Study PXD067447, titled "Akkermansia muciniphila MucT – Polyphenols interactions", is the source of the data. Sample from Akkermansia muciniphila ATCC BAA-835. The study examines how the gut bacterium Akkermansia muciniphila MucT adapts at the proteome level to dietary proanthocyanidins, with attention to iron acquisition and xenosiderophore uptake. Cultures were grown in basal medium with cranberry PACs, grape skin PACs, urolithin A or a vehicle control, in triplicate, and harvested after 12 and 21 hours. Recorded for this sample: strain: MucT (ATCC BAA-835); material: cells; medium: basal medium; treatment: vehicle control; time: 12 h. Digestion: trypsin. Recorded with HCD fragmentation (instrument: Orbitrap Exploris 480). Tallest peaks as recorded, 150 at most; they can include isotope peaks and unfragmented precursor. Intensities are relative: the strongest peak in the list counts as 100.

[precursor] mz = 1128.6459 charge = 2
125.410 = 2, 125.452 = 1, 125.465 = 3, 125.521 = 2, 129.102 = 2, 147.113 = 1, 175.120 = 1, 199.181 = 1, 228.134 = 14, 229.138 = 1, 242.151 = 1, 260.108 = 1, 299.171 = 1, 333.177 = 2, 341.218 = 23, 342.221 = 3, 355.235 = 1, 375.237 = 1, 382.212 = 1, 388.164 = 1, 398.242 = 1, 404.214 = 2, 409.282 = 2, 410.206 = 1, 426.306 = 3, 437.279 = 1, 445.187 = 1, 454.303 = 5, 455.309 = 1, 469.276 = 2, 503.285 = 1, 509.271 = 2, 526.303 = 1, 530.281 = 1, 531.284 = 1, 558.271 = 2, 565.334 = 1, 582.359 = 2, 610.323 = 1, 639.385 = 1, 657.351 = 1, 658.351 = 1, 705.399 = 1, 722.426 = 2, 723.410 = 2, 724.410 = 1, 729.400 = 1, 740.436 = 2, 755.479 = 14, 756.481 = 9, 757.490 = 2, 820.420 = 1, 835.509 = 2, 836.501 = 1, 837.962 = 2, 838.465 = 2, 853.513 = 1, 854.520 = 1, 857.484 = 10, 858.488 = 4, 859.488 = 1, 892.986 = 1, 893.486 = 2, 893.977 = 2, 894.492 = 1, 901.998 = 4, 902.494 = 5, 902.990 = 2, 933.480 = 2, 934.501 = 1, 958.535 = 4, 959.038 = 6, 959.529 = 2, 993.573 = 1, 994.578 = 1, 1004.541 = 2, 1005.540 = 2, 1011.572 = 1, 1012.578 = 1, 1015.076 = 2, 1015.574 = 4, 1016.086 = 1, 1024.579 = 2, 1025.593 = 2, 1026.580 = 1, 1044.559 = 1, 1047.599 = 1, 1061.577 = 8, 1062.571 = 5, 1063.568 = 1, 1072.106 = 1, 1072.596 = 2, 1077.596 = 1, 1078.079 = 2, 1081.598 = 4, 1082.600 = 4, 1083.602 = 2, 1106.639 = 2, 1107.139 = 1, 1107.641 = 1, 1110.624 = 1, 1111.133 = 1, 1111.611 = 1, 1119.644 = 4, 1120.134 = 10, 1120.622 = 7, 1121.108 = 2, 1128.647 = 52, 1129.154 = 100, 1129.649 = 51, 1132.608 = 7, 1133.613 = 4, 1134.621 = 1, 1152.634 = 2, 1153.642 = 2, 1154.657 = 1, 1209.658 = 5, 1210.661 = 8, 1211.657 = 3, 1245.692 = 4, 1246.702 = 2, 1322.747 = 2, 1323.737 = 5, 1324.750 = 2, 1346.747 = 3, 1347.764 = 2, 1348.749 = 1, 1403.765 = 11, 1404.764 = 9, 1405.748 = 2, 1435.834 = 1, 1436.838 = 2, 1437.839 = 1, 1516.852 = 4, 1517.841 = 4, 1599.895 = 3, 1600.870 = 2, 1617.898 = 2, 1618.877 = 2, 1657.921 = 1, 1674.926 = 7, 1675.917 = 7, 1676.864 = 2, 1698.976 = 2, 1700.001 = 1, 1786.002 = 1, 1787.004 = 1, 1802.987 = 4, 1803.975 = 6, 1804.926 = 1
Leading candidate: LNLIQGTLGTLAGFPTRVAGEK (confidence 99%)
PTMs: none | Theoretical neutral mass: 2255.2638 Da | Matched intensity: 74% | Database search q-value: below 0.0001 | Taxon: Akkermansia muciniphila
Interpreted peaks: 129.102 y1-H2O; 147.113 y1; 228.134 b2; 229.138 b2 isotope; 242.151 int. IQ; 299.171 int. IQG; 333.177 y3; 341.218 b3; 342.221 b3 isotope; 355.235 int. LIQ; 404.214 y4; 426.306 a4; 437.279 b4-NH3; 454.303 b4; 455.309 b4 isotope; 469.276 int. NLIQ; 503.285 y5; 565.334 b5-NH3; 582.359 b5; 639.385 b6; 722.426 b7-H2O; 723.410 b7-NH3; 724.410 b7-NH3 isotope; 740.436 b7; 835.509 b8-H2O; 836.501 b8-NH3; 837.962 y17^2; 838.465 y17^2 isotope; 853.513 b8; 854.520 b8 isotope; 857.484 y8; 858.488 y8 isotope; 859.488 y8 2nd isotope; 892.986 y18-H2O^2; 893.486 y18-NH3^2; 901.998 y18^2; 902.494 y18^2 isotope; 902.990 y18^2 2nd isotope; 958.535 y19^2; 959.038 y19^2 isotope; 993.573 b10-H2O; 994.578 b10-H2O isotope; 1004.541 y9; 1005.540 y9 isotope; 1011.572 b10; 1012.578 b10 isotope; 1015.076 y20^2; 1015.574 y20^2 isotope; 1044.559 y10-NH3; 1061.577 y10; 1062.571 y10 isotope; 1063.568 y10 2nd isotope; 1072.106 y21^2; 1119.644 parent-H2O^2; 1120.134 parent-NH3^2; 1128.647 parent^2; 1129.154 parent^2 isotope; 1129.649 parent^2 2nd isotope; 1132.608 y11; 1133.613 y11 isotope; 1134.621 y11 2nd isotope; 1245.692 y12; 1246.702 y12 isotope; 1346.747 y13; 1403.765 y14; 1404.764 y14 isotope; 1516.852 y15; 1599.895 y16-H2O; 1600.870 y16-NH3; 1617.898 y16; 1674.926 y17; 1675.917 y17 isotope; 1802.987 y18; 1803.975 y18 isotope